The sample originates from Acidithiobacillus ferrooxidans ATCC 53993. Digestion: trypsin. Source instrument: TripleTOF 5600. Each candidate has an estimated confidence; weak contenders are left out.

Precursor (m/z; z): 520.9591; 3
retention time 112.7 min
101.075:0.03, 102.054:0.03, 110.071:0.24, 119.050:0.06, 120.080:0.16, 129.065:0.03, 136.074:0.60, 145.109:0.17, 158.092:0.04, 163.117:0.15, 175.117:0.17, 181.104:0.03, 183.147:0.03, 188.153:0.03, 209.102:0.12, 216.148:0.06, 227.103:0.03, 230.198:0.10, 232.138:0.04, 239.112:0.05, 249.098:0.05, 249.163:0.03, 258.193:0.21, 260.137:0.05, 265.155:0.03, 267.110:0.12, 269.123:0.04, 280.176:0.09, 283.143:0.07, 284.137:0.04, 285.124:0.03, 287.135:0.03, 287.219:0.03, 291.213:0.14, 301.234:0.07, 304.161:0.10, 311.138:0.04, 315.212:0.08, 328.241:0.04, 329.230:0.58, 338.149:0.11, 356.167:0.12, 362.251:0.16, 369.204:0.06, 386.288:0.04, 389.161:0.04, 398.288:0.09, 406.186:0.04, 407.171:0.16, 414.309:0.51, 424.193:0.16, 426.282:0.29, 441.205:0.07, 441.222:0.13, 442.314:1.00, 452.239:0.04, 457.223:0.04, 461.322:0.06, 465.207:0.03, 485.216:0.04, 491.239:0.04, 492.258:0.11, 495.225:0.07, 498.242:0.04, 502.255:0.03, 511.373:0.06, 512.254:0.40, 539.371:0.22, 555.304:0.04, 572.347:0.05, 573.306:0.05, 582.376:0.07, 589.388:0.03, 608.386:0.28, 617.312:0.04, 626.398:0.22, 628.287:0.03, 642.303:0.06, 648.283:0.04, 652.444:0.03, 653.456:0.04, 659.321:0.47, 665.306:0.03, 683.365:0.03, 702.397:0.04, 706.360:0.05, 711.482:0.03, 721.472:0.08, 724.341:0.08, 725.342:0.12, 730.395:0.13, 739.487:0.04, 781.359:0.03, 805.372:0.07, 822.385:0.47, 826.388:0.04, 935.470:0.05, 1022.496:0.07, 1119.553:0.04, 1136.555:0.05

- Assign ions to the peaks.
  175.117 = y1, 304.161 = y2, 441.222 = y3, 512.254 = y4, 659.321 = y5, 822.385 = y6, 935.470 = y7, 1022.496 = y8, 1119.553 = y9, 258.193 = b1, 329.230 = b2, 442.314 = b3, 539.371 = b4, 626.398 = b5, 739.487 = b6, 158.092 = y1-NH3, 287.135 = y2-NH3, 424.193 = y3-NH3, 495.225 = y4-NH3, 642.303 = y5-NH3, 805.372 = y6-NH3, 608.386 = b5-H2O, 721.472 = b6-H2O, 230.198 = a1, 301.234 = a2, 511.373 = a4, 711.482 = a6, 209.102 = internal AH, 239.112 = internal HE-CO, 249.098 = internal HE-H2O, 267.110 = internal HE, 283.143 = internal YF-CO, 311.138 = internal YF, 485.216 = internal FAHE, 102.054 = imm. E, 110.071 = imm. H, 120.080 = imm. F, 136.074 = imm. Y, 145.109 = whole tag

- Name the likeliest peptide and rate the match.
  (itraq4)-LALPSIYFAHER
Match probability: 0.99

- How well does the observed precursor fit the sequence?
  The calculated m/z equals 520.9600; accordingly, the error equals -1.7 ppm.